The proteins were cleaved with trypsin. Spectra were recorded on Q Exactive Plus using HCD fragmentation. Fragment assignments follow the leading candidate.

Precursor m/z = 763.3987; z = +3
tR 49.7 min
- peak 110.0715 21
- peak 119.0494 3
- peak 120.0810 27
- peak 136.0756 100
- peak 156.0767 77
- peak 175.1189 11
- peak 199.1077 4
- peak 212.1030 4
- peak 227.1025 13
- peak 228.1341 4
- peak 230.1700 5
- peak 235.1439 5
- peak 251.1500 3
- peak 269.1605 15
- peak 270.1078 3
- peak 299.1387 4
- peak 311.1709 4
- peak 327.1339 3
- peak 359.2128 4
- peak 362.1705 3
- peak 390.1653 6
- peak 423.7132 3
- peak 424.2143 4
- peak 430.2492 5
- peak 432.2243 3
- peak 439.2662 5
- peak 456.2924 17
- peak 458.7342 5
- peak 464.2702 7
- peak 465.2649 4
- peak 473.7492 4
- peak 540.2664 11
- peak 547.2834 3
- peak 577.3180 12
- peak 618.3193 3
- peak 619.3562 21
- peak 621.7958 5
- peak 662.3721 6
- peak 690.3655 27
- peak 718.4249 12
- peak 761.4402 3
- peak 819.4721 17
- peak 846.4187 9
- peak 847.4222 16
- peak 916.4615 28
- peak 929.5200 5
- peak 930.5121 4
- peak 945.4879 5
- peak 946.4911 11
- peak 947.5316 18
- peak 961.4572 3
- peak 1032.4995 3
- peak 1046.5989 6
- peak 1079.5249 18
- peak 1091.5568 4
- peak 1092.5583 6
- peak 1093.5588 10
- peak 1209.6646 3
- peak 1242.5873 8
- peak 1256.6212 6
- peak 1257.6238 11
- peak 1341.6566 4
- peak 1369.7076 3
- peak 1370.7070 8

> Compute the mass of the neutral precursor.
Result 2287.174 Da; calc: (m/z − 1.00728) × 3.

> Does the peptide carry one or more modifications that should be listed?
Reportable modification: yes; a TMT 6/10/11-plex tag on the N-terminus.

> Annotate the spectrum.
120.0810: Imm-F, 136.0756: Imm-Y, 175.1189: y1, 199.1077: int PE-CO, 227.1025: int PE, 228.1341: int VQ, 230.1700: intact tag, 299.1387: int YY-CO, 327.1339: int YY, 390.1653: int PEY, 439.2662: y4-NH3, 456.2924: y4, 464.2702: b2, 465.2649: y8-H2O²⁺, 619.3562: y5, 662.3721: a4, 690.3655: b4, 718.4249: y6, 819.4721: y7, 916.4615: b6, 929.5200: y8-H2O, 930.5121: y8-NH3, 947.5316: y8, 1046.5989: y9, 1079.5249: b7, 1209.6646: y10, 1242.5873: b8, 1341.6566: b9

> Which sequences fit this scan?
[TMT6plex]-FSPEPEYYVQTVYPAIR
Probability: 99%
Alternative assignments: none

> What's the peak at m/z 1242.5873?
m/z 1242.5873 is identified as b8, representing the first 8 residues (FSPEPEYY), charge 1+.

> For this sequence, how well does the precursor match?
The theoretical value, m/z 763.3982, yields a relative error of +0.7 ppm.

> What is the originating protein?
Tetratricopeptide repeat protein (DQK91_20635, A0A6P1ZCB6), residues 98 to 114.

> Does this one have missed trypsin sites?
It has none.